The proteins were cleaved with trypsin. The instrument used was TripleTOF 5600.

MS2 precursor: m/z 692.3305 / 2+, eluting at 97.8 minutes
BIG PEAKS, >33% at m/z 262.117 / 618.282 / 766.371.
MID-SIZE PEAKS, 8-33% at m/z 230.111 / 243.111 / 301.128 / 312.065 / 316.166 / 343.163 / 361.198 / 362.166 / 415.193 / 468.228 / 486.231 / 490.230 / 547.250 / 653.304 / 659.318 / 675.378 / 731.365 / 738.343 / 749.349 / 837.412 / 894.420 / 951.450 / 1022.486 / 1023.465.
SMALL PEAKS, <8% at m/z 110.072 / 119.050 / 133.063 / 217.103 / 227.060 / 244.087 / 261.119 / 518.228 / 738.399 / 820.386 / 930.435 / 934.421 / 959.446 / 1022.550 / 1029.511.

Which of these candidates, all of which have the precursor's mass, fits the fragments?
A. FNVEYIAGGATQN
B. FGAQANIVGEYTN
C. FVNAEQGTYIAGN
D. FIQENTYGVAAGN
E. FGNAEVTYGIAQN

Pick A, FNVEYIAGGATQN. Looking at matched b and y ions, we get 15 for A, 1 for B, 3 for C, 2 for D and 4 for E.

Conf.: 0.99
Ions assigned: 133.063 y1 | 230.111 int(TQ) | 261.119 y2 | 262.117 b2 | 362.166 y3 | 415.193 y4-H2O | 490.230 b4 | 547.250 y6 | 618.282 y7 | 653.304 b5 | 731.365 y8 | 749.349 b6-NH3 | 766.371 b6 | 820.386 b7-NH3 | 837.412 b7 | 894.420 b8 | 934.421 b9-NH3 | 951.450 b9 | 1022.486 b10 | 1023.465 y10